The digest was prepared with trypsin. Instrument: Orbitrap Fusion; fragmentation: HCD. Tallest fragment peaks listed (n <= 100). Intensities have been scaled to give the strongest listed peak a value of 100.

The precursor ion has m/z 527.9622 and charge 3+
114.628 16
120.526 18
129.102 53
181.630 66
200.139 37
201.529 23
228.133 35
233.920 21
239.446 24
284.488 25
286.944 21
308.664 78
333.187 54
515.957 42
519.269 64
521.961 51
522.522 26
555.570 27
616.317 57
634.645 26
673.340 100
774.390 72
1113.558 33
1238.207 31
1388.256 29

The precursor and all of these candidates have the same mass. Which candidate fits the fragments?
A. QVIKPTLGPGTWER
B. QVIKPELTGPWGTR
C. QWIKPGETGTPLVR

B: QVIKPELTGPWGTR. Ion matches (b and y): 2 for A, 8 for B and 0 for C.

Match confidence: 0.99
Ions assigned:
y3 333.187
y4 519.269
y5 616.317
y5^2 308.664
y6 673.340
y7 774.390
y10 1113.558
b2 228.133
a2 200.139
precursor-18^3 521.961